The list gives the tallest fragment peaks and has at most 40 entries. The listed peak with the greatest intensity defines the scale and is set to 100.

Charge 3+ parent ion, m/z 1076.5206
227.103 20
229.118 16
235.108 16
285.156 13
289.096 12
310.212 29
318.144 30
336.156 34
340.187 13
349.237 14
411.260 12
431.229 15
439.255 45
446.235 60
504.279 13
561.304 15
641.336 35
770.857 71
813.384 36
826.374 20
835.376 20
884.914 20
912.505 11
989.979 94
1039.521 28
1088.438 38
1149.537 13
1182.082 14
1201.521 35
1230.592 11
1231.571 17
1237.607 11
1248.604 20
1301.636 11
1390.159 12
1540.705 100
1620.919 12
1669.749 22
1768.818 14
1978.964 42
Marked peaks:
y4	504.279
y5 +H	641.336
y7 +GD	813.384
y9 +C[+57.0215]D	1088.438
y10 +L	1201.521
y13 +PEI	1540.705
y13^2+	770.857
y14 +E	1669.749
y14^2+	835.376
y15 +V	1768.818
y15^2+	884.914
y17 +PI	1978.964
y17^2+	989.979
y18^2+ +V	1039.521
b2 +YA	235.108
b3 +T	336.156
b10	1149.537
b11 +V	1248.604
y14-H2O^2+	826.374
b3-H2O	318.144
b4-H2O	431.229
b11-H2O	1230.592
b11-NH3	1231.571
int(EP)	227.103
int(VE)	229.118
int(NGL)	285.156
int(C[+57.0215]Q)	289.096
int(LVP)	310.212
int(PEI)	340.187
int(PIVE)	439.255
Assignment: YATIC[+57.0215]QQNGLVPIVEPEILC[+57.0215]DGDHSLER as its M+1 isotope
Estimated probability: 60%
Not ruled out: YATIC[+57.0215]QQN[+0.9840]GLVPIVEPEILC[+57.0215]DGDHSLER - 25%
The 1 Da shift has two readings: isotope or deamidation.
Species: Porites lobata; Precursor neutral mass: 3226.540 Da (M+1 peak)

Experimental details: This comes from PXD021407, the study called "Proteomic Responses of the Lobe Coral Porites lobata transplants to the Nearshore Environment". Sample from Porites lobata. Sample conditions: material: coral fragment; extract: host S9 post-mitochondrial protein fraction, tryptic digest. Protease used: trypsin. Data were collected with HCD fragmentation on Q Exactive.